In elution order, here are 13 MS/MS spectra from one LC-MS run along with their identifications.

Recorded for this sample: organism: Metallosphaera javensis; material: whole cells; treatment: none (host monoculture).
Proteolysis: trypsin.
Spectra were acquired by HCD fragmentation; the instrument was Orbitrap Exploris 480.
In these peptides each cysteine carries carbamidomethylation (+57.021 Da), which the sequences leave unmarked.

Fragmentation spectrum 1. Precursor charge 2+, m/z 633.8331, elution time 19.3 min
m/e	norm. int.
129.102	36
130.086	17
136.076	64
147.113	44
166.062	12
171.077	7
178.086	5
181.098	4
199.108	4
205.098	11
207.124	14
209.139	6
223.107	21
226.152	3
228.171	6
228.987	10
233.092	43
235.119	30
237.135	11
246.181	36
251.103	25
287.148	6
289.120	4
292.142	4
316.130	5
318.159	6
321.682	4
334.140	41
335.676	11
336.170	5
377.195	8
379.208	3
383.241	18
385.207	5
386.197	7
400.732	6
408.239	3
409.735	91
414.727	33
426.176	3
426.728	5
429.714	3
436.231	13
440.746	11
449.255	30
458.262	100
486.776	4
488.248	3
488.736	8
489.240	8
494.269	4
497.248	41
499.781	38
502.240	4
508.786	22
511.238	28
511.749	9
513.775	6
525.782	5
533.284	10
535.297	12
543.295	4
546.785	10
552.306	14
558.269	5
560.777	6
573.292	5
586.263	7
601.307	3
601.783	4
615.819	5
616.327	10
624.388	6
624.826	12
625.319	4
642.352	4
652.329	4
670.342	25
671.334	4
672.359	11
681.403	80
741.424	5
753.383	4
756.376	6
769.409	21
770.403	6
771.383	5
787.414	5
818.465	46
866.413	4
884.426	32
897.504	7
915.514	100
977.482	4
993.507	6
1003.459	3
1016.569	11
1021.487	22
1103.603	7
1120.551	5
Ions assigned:
| m/z | ion |
|---|---|
| 147.11 | y1 |
| 246.18 | y2 |
| 383.24 | y3 |
| 624.39 | y5 |
| 681.40 | y6 |
| 818.47 | y7 |
| 409.74 | y7 2+ |
| 915.51 | y8 |
| 458.26 | y8 2+ |
| 1016.57 | y9 |
| 508.79 | y9 2+ |
| 1103.60 | y10 |
| 552.31 | y10 2+ |
| 251.10 | b2 |
| 586.26 | b5 |
| 756.38 | b7 |
| 884.43 | b8 |
| 1021.49 | b9 |
| 1120.55 | b10 |
| 560.78 | b10 2+ |
| 129.10 | y1-H2O |
| 130.09 | y1-NH3 |
| 228.17 | y2-H2O |
| 494.27 | y4-NH3 |
| 499.78 | y9-H2O 2+ |
| 543.30 | y10-H2O 2+ |
| 233.09 | b2-H2O |
| 334.14 | b3-H2O |
| 866.41 | b8-H2O |
| 502.24 | b9-H2O 2+ |
| 223.11 | a2 |
| 558.27 | a5 |
| 624.83 | parent-H2O 2+ |
| 625.32 | parent-NH3 2+ |
| 181.10 | internal TP-H2O |
| 199.11 | internal TP |
| 207.12 | internal PH-CO |
| 209.14 | internal HV-CO |
| 235.12 | internal PH |
| 237.14 | internal HV |
| 292.14 | internal PHG |
| 379.21 | internal LQH |
| 436.23 | internal HGLQ |
| 533.28 | internal PHGLQ |
| 670.34 | internal PHGLQH |
| 136.08 | Imm-Y |
First choice: YSTPHGLQHVK, 99%

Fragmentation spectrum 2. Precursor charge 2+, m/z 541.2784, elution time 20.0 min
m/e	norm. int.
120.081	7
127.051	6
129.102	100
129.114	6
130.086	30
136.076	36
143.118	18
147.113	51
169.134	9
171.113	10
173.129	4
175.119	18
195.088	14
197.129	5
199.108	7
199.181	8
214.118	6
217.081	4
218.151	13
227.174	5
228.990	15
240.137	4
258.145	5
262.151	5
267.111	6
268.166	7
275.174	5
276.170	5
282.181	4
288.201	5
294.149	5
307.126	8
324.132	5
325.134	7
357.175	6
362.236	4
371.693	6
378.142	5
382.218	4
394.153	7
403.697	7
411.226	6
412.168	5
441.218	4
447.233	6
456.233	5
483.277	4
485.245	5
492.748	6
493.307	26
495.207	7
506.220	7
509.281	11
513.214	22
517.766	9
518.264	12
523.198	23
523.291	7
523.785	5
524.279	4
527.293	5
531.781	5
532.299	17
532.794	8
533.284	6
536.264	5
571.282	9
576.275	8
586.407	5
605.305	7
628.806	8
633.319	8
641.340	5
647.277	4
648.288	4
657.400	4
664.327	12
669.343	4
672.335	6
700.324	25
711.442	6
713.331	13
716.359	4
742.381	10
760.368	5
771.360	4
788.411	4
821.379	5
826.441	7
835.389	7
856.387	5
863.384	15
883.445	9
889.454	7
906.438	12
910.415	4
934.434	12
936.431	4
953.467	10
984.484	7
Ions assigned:
| m/z | ion |
|---|---|
| 147.11 | y1 |
| 294.15 | y2 |
| 441.22 | y3 |
| 403.70 | y6 2+ |
| 276.17 | b2 |
| 641.34 | b5 |
| 788.41 | b6 |
| 129.10 | y1-H2O |
| 130.09 | y1-NH3 |
| 889.45 | y7-CH4SO |
| 936.43 | y7-NH3 |
| 509.28 | parent-CH4SO 2+ |
| 120.08 | Imm-F |
First choice: KFHEVFM(+15.99)K, 90%

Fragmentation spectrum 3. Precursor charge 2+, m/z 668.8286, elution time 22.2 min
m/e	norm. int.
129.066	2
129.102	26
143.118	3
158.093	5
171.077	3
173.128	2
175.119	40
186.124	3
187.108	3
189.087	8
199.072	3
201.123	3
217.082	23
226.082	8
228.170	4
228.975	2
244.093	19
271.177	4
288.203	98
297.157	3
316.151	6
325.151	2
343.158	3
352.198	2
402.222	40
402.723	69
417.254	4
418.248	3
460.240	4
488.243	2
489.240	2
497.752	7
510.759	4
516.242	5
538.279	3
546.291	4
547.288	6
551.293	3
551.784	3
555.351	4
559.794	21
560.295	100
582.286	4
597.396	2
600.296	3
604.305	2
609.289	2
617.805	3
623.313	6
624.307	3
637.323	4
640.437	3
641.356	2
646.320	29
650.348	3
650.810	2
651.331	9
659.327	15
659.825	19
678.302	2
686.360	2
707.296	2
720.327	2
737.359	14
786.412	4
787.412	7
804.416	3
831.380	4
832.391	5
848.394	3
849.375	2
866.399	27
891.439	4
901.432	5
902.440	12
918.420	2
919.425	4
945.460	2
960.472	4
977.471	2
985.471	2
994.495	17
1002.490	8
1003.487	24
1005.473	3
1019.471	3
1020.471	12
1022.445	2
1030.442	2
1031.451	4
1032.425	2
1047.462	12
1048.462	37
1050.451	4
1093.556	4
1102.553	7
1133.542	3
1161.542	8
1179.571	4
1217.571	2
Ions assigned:
| m/z | ion |
|---|---|
| 175.12 | y1 |
| 288.20 | y2 |
| 623.31 | y5 |
| 737.36 | y6 |
| 866.40 | y7 |
| 994.50 | y8 |
| 497.75 | y8 2+ |
| 1093.56 | y9 |
| 547.29 | y9 2+ |
| 604.31 | y10 2+ |
| 244.09 | b2 |
| 343.16 | b3 |
| 600.30 | b5 |
| 158.09 | y1-NH3 |
| 271.18 | y2-NH3 |
| 720.33 | y6-NH3 |
| 848.39 | y7-H2O |
| 849.38 | y7-NH3 |
| 977.47 | y8-NH3 |
| 489.24 | y8-NH3 2+ |
| 538.28 | y9-H2O 2+ |
| 226.08 | b2-H2O |
| 325.15 | b3-H2O |
| 582.29 | b5-H2O |
| 1031.45 | b9-H2O |
| 1032.43 | b9-NH3 |
| 659.83 | parent-H2O 2+ |
First choice: ENVKENGYDLR, 99%

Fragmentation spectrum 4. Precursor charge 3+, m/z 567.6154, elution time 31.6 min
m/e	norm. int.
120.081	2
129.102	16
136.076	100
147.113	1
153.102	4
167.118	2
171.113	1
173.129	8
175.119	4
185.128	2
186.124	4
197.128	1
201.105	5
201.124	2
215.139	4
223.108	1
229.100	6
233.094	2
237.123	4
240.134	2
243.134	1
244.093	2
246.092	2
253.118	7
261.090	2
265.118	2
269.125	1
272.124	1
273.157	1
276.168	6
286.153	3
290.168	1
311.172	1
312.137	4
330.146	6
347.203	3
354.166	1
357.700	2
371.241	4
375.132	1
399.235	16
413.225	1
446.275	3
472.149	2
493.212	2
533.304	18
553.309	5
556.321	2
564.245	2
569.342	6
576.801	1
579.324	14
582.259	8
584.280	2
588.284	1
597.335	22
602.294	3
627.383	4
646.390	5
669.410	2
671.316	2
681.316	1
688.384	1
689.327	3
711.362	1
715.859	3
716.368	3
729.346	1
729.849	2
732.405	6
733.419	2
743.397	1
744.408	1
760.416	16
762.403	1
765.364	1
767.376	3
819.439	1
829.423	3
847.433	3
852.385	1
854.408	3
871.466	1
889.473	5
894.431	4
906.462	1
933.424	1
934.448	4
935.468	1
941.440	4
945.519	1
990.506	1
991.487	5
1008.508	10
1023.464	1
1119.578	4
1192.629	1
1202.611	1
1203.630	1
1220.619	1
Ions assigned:
| m/z | ion |
|---|---|
| 253.12 | y2 |
| 354.17 | y3 |
| 582.26 | y5 |
| 767.38 | y7 |
| 854.41 | y8 |
| 941.44 | y9 |
| 286.15 | b2 |
| 399.24 | b3 |
| 597.34 | b5 |
| 847.43 | b7 |
| 991.49 | b9 |
| 1119.58 | b10 |
| 564.25 | y5-H2O |
| 269.13 | b2-NH3 |
| 240.13 | b4-NH3 2+ |
| 579.32 | b5-H2O |
| 290.17 | b5-H2O 2+ |
| 829.42 | b7-H2O |
| 715.86 | b13-H2O 2+ |
| 371.24 | a3 |
| 569.34 | a5 |
| 819.44 | a7 |
| 186.12 | internal GK |
| 201.11 | internal PM-CO |
| 215.14 | internal EL-CO |
| 229.10 | internal PM |
| 233.09 | internal MT |
| 237.12 | internal TY-CO |
| 243.13 | internal EL |
| 265.12 | internal TY |
| 273.16 | internal SGK |
| 312.14 | internal PMT-H2O |
| 330.15 | internal PMT |
| 493.21 | internal PMTY |
| 136.08 | Imm-Y |
First choice: RELPTYSSGKPMTYA, 99%
Likely interfering peptide: GGMENISVTAR/2 at m/z 567.78, with y1 175.12, b3 246.09, y3 347.20, b4 375.13, y4 446.28, y5 533.30, y6 646.39, y8 889.47

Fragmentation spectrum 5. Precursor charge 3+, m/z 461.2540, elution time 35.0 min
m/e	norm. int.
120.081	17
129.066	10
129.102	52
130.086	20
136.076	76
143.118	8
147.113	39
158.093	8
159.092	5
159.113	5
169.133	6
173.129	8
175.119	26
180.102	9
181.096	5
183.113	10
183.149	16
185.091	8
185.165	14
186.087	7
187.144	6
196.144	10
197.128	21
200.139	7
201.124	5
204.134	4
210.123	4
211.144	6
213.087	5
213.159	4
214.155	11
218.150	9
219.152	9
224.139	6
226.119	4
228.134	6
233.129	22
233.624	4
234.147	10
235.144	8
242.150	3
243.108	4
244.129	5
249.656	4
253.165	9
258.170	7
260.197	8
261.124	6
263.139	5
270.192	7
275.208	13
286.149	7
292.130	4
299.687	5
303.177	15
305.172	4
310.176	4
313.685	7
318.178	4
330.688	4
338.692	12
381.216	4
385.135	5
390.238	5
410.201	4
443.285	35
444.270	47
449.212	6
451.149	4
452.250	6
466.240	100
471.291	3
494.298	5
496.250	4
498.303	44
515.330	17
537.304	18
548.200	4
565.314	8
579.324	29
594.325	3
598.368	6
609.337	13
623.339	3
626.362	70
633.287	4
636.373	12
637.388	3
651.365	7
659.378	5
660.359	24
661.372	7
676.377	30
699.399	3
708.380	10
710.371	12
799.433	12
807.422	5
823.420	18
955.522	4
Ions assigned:
| m/z | ion |
|---|---|
| 147.11 | y1 |
| 275.21 | y2 |
| 390.24 | y3 |
| 537.30 | y4 |
| 636.37 | y5 |
| 799.43 | y6 |
| 955.52 | y8 |
| 242.15 | b2 |
| 129.10 | y1-H2O |
| 130.09 | y1-NH3 |
| 310.18 | y5-NH3 2+ |
| 224.14 | b2-H2O |
| 410.20 | b4-NH3 |
| 466.24 | b5-H2O |
| 565.31 | b6-H2O |
| 214.16 | a2 |
| 228.13 | internal AGV |
| 243.11 | internal NAG |
| 120.08 | Imm-F |
| 136.08 | Imm-Y |
First choice: QINAGVYVFDKK, 99%

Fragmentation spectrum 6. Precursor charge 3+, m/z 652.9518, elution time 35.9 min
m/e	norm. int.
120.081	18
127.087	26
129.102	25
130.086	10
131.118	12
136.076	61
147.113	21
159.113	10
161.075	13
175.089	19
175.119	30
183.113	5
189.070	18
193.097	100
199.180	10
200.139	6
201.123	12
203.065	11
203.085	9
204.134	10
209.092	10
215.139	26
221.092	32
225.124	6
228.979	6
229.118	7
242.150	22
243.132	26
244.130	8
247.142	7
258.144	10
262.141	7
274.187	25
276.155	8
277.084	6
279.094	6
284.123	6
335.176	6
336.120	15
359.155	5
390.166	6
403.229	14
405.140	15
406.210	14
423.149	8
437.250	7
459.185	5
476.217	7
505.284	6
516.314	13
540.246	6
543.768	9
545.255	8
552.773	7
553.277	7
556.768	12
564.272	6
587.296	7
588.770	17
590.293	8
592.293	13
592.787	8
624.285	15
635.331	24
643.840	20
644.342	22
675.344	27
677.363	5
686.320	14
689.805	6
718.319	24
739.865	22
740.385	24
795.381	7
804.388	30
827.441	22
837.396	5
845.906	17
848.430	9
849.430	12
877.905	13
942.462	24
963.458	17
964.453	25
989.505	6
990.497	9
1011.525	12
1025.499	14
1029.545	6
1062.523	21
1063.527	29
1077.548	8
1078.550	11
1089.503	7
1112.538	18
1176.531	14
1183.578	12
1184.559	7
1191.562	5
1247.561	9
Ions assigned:
| m/z | ion |
|---|---|
| 175.12 | y1 |
| 274.19 | y2 |
| 403.23 | y3 |
| 516.31 | y4 |
| 827.44 | y7 |
| 942.46 | y8 |
| 1089.50 | y9 |
| 545.26 | y9 2+ |
| 1176.53 | y10 |
| 588.77 | y10 2+ |
| 1247.56 | y11 |
| 624.29 | y11 2+ |
| 689.81 | y12 2+ |
| 718.32 | y13 2+ |
| 221.09 | b2 |
| 336.12 | b3 |
| 423.15 | b4 |
| 1025.50 | y9-CH4SO |
| 1112.54 | y10-CH4SO |
| 556.77 | y10-CH4SO 2+ |
| 686.32 | y13-CH4SO 2+ |
| 405.14 | b4-H2O |
| 193.10 | a2 |
| 244.13 | internal SVG |
| 359.16 | internal DSVG |
| 136.08 | Imm-Y |
First choice: GYDSVGMASM(+15.99)DSSHLEVR, 99%
Likely interfering peptide: IQVDGNTAVAMGK/2 at m/z 652.34, with y1 147.11, y2 204.13, b2 242.15, y3 335.18, y4 406.21, y7 677.36, y9 848.43, y10 963.46, y11 1062.52

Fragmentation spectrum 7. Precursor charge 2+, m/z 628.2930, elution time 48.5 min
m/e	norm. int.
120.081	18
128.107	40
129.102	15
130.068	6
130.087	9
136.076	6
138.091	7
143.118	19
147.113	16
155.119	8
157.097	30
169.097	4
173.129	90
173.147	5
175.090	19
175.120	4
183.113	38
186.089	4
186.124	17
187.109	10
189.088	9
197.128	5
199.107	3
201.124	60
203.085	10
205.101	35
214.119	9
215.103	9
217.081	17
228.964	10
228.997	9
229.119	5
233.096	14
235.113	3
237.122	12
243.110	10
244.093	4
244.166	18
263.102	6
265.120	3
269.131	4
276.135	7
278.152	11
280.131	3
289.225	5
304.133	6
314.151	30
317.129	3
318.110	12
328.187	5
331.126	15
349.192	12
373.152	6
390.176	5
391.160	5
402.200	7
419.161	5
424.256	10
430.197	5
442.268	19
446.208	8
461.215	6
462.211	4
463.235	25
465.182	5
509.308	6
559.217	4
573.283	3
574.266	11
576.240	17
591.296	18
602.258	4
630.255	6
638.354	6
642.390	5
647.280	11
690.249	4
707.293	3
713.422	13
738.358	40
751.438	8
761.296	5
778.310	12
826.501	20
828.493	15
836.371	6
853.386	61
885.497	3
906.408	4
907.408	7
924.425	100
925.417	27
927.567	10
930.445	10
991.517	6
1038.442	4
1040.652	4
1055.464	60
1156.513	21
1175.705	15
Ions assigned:
| m/z | ion |
|---|---|
| 147.11 | y1 |
| 278.15 | y2 |
| 349.19 | y3 |
| 463.24 | y4 |
| 591.30 | y5 |
| 738.36 | y6 |
| 853.39 | y7 |
| 924.43 | y8 |
| 1055.46 | y9 |
| 1156.51 | y10 |
| 201.12 | b2 |
| 907.41 | b8 |
| 129.10 | y1-H2O |
| 130.09 | y1-NH3 |
| 446.21 | y4-NH3 |
| 574.27 | y5-NH3 |
| 836.37 | y7-NH3 |
| 906.41 | y8-H2O |
| 1038.44 | y9-NH3 |
| 183.11 | b2-H2O |
| 314.15 | b3-H2O |
| 647.28 | b6-H2O |
| 173.13 | a2 |
| 175.09 | internal MA-CO |
| 186.09 | internal NA |
| 203.09 | internal MA |
| 205.10 | internal TM-CO |
| 233.10 | internal TM |
| 243.11 | internal QN |
| 263.10 | internal DF |
| 276.14 | internal FQ |
| 304.13 | internal TMA |
| 317.13 | internal NAM |
| 318.11 | internal MAD |
| 390.18 | internal FQN |
| 391.16 | internal DFQ |
| 419.16 | internal TMAD |
| 461.22 | internal FQNA |
| 465.18 | internal MADF |
| 120.08 | Imm-F |
First choice: VTMADFQNAMK, 99%

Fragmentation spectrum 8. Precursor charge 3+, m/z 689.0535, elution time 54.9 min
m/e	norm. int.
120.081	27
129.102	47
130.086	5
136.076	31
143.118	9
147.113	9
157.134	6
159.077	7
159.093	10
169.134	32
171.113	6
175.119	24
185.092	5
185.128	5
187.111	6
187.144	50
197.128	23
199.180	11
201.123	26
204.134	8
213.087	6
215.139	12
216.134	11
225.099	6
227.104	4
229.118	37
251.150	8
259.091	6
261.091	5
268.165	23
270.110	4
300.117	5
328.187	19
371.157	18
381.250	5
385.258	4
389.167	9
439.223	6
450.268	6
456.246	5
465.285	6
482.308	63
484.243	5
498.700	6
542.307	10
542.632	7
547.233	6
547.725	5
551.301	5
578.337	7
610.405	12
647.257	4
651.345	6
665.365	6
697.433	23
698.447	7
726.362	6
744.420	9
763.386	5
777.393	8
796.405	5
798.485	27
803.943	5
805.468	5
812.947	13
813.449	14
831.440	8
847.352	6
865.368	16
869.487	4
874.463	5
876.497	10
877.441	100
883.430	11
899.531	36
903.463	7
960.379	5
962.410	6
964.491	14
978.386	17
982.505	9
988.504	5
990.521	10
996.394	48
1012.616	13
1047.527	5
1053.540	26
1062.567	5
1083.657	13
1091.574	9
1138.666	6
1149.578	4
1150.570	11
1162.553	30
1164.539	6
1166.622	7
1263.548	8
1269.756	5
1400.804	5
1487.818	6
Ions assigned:
| m/z | ion |
|---|---|
| 175.12 | y1 |
| 385.26 | y3 |
| 482.31 | y4 |
| 610.41 | y5 |
| 697.43 | y6 |
| 798.49 | y7 |
| 899.53 | y8 |
| 450.27 | y8 2+ |
| 1012.62 | y9 |
| 1083.66 | y10 |
| 1269.76 | y12 |
| 1400.80 | y13 |
| 1487.82 | y14 |
| 744.42 | y14 2+ |
| 812.95 | y15 2+ |
| 869.49 | y16 2+ |
| 229.12 | b2 |
| 328.19 | b3 |
| 578.34 | b5 |
| 665.37 | b6 |
| 796.41 | b7 |
| 883.43 | b8 |
| 982.51 | b9 |
| 1053.54 | b10 |
| 1166.62 | b11 |
| 465.29 | y4-NH3 |
| 803.94 | y15-H2O 2+ |
| 964.49 | b9-H2O |
| 201.12 | a2 |
| 813.45 | y15 2+ 13C |
First choice: DLVLHSMSVALTTSKPPLR, 99%

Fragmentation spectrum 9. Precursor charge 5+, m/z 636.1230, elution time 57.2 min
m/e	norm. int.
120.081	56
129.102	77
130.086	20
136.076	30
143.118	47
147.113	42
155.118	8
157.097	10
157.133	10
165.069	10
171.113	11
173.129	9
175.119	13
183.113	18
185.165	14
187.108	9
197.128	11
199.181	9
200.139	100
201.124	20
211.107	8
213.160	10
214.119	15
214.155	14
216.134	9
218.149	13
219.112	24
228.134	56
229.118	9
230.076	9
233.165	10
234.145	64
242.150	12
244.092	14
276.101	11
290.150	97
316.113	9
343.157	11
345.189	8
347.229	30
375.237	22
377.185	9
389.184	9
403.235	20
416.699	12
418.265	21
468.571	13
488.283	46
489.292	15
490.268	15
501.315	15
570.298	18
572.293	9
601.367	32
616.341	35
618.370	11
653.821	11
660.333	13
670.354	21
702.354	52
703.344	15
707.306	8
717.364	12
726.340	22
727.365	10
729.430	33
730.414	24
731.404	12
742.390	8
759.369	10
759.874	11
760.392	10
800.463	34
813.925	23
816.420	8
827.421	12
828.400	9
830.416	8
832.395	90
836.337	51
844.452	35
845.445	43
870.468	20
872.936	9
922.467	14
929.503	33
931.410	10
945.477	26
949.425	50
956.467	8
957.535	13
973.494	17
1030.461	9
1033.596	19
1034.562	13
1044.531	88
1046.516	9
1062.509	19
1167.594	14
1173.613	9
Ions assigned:
| m/z | ion |
|---|---|
| 147.11 | y1 |
| 218.15 | y2 |
| 572.29 | y10 2+ |
| 653.82 | y11 2+ |
| 702.35 | y12 2+ |
| 468.57 | y12 3+ |
| 759.37 | y13 2+ |
| 872.94 | y15 2+ |
| 570.30 | b5 |
| 717.36 | b6 |
| 832.40 | b7 |
| 416.70 | b7 2+ |
| 660.33 | b11 2+ |
| 830.42 | b14 2+ |
| 129.10 | y1-H2O |
| 130.09 | y1-NH3 |
| 200.14 | y2-H2O |
| 201.12 | y2-NH3 |
| 670.35 | y12-CH4SO 2+ |
| 120.08 | Imm-F |
| 136.08 | Imm-Y |
| 759.87 | y13 2+ 13C |
First choice: LRNEGFDVM(+15.99)QIINLNPYDKDHAM(+15.99)VLAK, 90%

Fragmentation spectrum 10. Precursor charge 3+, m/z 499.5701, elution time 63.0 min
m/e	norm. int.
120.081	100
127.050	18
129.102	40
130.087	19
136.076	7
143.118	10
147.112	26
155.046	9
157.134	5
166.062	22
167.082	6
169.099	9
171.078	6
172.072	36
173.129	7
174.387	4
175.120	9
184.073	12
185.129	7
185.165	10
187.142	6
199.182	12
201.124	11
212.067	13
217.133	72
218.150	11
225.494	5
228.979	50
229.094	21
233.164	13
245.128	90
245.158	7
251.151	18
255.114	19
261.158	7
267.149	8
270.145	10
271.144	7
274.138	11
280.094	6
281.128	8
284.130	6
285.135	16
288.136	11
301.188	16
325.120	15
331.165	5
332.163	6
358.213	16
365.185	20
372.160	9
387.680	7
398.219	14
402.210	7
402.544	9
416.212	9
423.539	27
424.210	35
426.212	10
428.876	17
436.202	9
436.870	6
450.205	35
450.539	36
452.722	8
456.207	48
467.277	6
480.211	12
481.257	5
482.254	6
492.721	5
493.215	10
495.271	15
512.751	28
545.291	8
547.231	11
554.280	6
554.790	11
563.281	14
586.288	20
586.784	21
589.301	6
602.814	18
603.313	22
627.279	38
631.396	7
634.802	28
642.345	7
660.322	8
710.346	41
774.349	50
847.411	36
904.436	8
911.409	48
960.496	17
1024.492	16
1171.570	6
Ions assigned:
| m/z | ion |
|---|---|
| 147.11 | y1 |
| 218.15 | y2 |
| 365.19 | y3 |
| 480.21 | y4 |
| 627.28 | y5 |
| 774.35 | y6 |
| 387.68 | y6 2+ |
| 911.41 | y7 |
| 456.21 | y7 2+ |
| 1024.49 | y8 |
| 512.75 | y8 2+ |
| 1171.57 | y9 |
| 634.80 | y10 2+ |
| 423.54 | y10 3+ |
| 229.09 | b3 |
| 129.10 | y1-H2O |
| 130.09 | y1-NH3 |
| 201.12 | y2-NH3 |
| 301.19 | y3-CH4SO |
| 416.21 | y4-CH4SO |
| 563.28 | y5-CH4SO |
| 710.35 | y6-CH4SO |
| 847.41 | y7-CH4SO |
| 424.21 | y7-CH4SO 2+ |
| 960.50 | y8-CH4SO |
| 602.81 | y10-CH4SO 2+ |
| 212.07 | b3-NH3 |
| 358.21 | internal PFI |
| 398.22 | internal FIH |
| 495.27 | internal PFIH |
| 545.29 | internal FIHF |
| 547.23 | internal HFFD |
| 120.08 | Imm-F |
| 603.31 | y10-CH4SO 2+ 13C |
First choice: GGNPFIHFFDM(+15.99)AK, 99%

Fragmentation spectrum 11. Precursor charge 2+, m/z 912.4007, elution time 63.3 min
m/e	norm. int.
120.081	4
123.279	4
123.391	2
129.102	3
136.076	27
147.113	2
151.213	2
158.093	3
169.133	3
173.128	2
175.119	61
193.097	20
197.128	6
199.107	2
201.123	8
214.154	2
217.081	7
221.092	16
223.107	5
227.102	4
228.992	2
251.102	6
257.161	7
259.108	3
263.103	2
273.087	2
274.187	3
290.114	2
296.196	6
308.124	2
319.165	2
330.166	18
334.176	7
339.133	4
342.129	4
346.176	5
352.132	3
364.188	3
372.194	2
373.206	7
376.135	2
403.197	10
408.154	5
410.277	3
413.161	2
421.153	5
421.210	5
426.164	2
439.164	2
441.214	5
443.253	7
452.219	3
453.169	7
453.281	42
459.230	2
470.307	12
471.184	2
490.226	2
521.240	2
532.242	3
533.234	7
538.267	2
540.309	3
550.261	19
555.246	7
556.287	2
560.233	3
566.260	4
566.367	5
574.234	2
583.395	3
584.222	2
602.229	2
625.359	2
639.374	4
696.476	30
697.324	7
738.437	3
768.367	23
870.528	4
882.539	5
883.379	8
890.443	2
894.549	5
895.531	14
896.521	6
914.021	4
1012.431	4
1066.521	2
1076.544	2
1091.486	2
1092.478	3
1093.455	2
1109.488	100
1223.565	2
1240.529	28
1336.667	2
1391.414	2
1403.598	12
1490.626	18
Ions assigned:
| m/z | ion |
|---|---|
| 175.12 | y1 |
| 550.26 | y4 |
| 697.32 | y5 |
| 768.37 | y6 |
| 1012.43 | y8 |
| 1109.49 | y9 |
| 555.25 | y9 2+ |
| 1240.53 | y10 |
| 1403.60 | y11 |
| 1490.63 | y12 |
| 221.09 | b2 |
| 334.18 | b3 |
| 421.21 | b4 |
| 158.09 | y1-NH3 |
| 533.23 | y4-NH3 |
| 1091.49 | y9-H2O |
| 403.20 | b4-H2O |
| 566.26 | b5-H2O |
| 193.10 | a2 |
| 173.13 | internal IS-CO |
| 199.11 | internal PE-CO |
| 201.12 | internal IS |
| 223.11 | internal SY-CO |
| 227.10 | internal PE |
| 251.10 | internal SY |
| 342.13 | internal PED |
| 346.18 | internal YIS-H2O |
| 364.19 | internal YIS |
| 560.23 | internal PEDAF |
| 120.08 | Imm-F |
| 136.08 | Imm-Y |
First choice: GYISYMPEDAFPYDR, 99%

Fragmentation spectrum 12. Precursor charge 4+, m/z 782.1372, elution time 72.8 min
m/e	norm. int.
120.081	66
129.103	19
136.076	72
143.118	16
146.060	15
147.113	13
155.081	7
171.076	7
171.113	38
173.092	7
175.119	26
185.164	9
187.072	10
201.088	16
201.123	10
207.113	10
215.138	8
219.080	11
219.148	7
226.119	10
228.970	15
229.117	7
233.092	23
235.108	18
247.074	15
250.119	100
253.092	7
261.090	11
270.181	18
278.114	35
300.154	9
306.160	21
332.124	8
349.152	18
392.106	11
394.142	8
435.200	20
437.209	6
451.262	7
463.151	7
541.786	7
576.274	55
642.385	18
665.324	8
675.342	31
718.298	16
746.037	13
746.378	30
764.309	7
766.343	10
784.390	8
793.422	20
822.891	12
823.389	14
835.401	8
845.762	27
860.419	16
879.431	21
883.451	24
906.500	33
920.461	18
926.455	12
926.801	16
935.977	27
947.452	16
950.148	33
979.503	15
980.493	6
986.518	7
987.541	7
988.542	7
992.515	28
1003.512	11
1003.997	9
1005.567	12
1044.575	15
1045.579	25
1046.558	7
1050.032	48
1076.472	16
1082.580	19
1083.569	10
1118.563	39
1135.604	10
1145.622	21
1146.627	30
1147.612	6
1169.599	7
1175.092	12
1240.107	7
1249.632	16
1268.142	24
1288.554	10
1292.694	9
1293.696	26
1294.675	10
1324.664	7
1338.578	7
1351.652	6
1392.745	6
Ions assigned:
| m/z | ion |
|---|---|
| 175.12 | y1 |
| 306.16 | y2 |
| 435.20 | y3 |
| 1076.47 | y8 |
| 1288.55 | y10 |
| 766.34 | y12 2+ |
| 822.89 | y13 2+ |
| 879.43 | y14 2+ |
| 935.98 | y15 2+ |
| 992.52 | y16 2+ |
| 1050.03 | y17 2+ |
| 1118.56 | y18 2+ |
| 746.04 | y18 3+ |
| 1175.09 | y19 2+ |
| 1268.14 | y21 2+ |
| 845.76 | y21 3+ |
| 1324.66 | y22 2+ |
| 883.45 | y22 3+ |
| 926.46 | y23 3+ |
| 950.15 | y24 3+ |
| 278.11 | b2 |
| 349.15 | b3 |
| 261.09 | b2-NH3 |
| 332.12 | b3-NH3 |
| 1351.65 | b12-NH3 |
| 250.12 | a2 |
| 300.15 | internal EIG |
| 136.08 | Imm-Y |
| 746.38 | y18 3+ 13C |
| 823.39 | y13 2+ 13C |
First choice: NYAEIGELHDILLLSRPDYTVYDEMR, 99%

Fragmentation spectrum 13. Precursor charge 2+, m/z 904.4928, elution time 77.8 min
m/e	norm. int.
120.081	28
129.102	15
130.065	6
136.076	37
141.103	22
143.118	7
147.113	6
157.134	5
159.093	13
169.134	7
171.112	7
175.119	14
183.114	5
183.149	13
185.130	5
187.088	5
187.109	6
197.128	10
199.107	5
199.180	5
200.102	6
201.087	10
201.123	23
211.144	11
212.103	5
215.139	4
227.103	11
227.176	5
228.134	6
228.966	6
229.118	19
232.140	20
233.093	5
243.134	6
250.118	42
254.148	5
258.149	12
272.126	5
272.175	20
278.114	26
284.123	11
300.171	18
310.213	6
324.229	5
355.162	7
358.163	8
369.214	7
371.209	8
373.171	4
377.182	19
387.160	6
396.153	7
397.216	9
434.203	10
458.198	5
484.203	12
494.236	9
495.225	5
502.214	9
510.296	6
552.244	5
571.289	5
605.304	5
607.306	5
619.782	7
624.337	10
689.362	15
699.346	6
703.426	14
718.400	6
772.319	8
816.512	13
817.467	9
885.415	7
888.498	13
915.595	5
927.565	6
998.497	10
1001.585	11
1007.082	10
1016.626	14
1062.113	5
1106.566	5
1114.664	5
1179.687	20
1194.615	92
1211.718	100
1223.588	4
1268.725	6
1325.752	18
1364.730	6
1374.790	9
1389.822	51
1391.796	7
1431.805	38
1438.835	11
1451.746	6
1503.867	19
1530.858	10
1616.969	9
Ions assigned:
| m/z | ion |
|---|---|
| 175.12 | y1 |
| 232.14 | y2 |
| 605.30 | y5 |
| 817.47 | y7 |
| 888.50 | y8 |
| 1001.59 | y9 |
| 1114.66 | y10 |
| 1211.72 | y11 |
| 1374.79 | y12 |
| 1431.81 | y13 |
| 1530.86 | y14 |
| 278.11 | b2 |
| 377.18 | b3 |
| 434.20 | b4 |
| 250.12 | a2 |
| 324.23 | internal PII |
| 136.08 | Imm-Y |
First choice: NYVGYPIIAVLMLEGR, 99%